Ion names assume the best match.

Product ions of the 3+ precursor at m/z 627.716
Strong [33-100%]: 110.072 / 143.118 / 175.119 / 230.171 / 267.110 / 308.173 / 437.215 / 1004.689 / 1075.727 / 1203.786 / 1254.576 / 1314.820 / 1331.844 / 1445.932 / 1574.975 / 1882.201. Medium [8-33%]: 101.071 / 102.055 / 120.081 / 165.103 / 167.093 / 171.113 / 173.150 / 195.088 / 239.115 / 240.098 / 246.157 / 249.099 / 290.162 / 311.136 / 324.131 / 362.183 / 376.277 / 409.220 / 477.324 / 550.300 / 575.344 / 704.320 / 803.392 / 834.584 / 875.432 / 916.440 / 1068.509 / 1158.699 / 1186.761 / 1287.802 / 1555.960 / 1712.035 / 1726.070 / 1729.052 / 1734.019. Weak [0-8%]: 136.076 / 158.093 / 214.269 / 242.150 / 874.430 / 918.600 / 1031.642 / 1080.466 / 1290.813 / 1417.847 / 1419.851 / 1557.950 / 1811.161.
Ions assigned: 376.277 y1 +K(tmt) | 477.324 y2 +T | 834.584 y3 +K(tmt) | 1004.689 y5 +GL | 1075.727 y6 +A | 1203.786 y7 +Q | 1331.844 y8 +Q | 171.113 b2 +LG | 308.173 b3 +H | 437.215 b4 +E | 550.300 b5 +L | 1186.761 y7-NH3 | 1314.820 y8-NH3 | 1555.960 y10-H2O | 290.162 b3-H2O | 143.118 a2 | 409.220 a4 | 167.093 int. GH-CO | 195.088 int. GH | 239.115 int. HE-CO | 242.150 int. LQ | 249.099 int. HE-H2O | 267.110 int. HE | 324.131 int. GHE | 101.071 imm(Q) | 102.055 imm(E) | 110.072 imm(H) | 230.171 tag ion
Top hit: LGHELQQAGLK(tmt)TK(tmt) [99%]
Chemical formula: C78[13C]8H147N21[15N]2O23; Bond coverage: 10 of 12; Protein: Nuclear mitotic apparatus protein 1 (NUMA1, Q14980); Residues: 1655-1667; Taxon: Homo sapiens; Residues whose order the peaks leave open: L1-G2, G9-L10

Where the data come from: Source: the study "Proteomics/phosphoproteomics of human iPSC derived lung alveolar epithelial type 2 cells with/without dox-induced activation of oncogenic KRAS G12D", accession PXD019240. The sample analysed here came from Homo sapiens. Conditions of this sample: strain: iPSC line with NKX2-1 GFP and SFTPC tdTomato reporters; material: iPSC-derived alveolar epithelial type 2 cells; genotype: doxycycline-inducible KRAS G12D in AAVS1; extract: whole proteome; tmt mix: doxycycline vs vehicle. The sample was digested using trypsin. Data were collected on Q Exactive HF-X. Processing: isotope clusters collapsed and converted to charge 1; other peaks left as measured.